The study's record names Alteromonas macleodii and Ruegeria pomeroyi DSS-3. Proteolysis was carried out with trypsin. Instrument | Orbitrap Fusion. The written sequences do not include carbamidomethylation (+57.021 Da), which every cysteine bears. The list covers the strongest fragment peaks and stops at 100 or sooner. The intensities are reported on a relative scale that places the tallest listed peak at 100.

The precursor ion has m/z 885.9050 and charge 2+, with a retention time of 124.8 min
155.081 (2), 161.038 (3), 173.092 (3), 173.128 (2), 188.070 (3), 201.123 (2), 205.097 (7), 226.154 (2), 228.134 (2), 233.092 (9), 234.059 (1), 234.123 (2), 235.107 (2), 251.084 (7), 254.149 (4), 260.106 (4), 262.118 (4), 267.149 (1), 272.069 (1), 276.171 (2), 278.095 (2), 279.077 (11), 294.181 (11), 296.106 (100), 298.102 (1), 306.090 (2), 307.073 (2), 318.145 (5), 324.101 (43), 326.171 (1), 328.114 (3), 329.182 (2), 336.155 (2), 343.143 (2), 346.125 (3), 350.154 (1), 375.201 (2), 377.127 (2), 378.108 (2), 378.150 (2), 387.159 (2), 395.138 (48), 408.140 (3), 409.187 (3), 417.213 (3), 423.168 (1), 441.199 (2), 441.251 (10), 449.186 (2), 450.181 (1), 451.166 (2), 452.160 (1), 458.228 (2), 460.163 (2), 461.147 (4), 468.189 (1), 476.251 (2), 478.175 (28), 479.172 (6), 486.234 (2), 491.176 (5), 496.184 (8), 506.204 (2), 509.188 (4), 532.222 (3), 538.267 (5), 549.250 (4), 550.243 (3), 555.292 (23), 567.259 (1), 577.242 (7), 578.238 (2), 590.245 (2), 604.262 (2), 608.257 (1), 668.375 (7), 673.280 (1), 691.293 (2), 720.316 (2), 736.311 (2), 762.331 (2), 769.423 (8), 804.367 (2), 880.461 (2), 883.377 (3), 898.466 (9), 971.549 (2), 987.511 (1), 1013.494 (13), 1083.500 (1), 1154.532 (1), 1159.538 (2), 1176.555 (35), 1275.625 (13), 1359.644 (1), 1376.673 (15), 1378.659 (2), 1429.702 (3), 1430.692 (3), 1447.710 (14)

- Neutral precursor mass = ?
  Mass (neutral) 1769.795 Da, computed as (m/z − 1.00728) × 2.

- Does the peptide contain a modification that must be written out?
  The answer is no.

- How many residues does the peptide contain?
  Its length is 14 residues.

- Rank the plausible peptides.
  CYATVYDETINFFK - confident, 99%

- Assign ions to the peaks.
  294.181: y2, 441.251: y3, 555.292: y4, 668.375: y5, 769.423: y6, 898.466: y7, 1013.494: y8, 1176.555: y9, 1275.625: y10, 1376.673: y11, 1447.710: y12, 324.101: b2, 395.138: b3, 496.184: b4, 276.171: y2-H2O, 538.267: y4-NH3, 880.461: y7-H2O, 1159.538: y9-NH3, 1359.644: y11-NH3, 1429.702: y12-H2O, 1430.692: y12-NH3, 306.090: b2-H2O, 377.127: b3-H2O, 478.175: b4-H2O, 577.242: b5-H2O, 296.106: a2, 468.189: a4, 155.081: int. AT-H2O, 173.092: int. AT, 173.128: int. TV-CO, 201.123: int. TV, 228.134: int. IN, 234.123: int. NF-CO, 235.107: int. YA, 262.118: int. NF, 318.145: int. YAT-H2O, 328.114: int. DET-H2O, 329.182: int. TIN, 336.155: int. YAT, 346.125: int. DET, 375.201: int. INF, 408.140: int. YDE, 409.187: int. NFF, 476.251: int. TINF, 509.188: int. YDET

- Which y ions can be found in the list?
  y2, y3, y4, y5, y6, y7, y8, y9, y10, y11 and y12.

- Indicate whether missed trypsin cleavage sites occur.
  No missed cleavages.

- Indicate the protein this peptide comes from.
  Isocitrate dehydrogenase [NADP] (icd, Q5LKR6, Ruegeria pomeroyi), residues 381 to 394.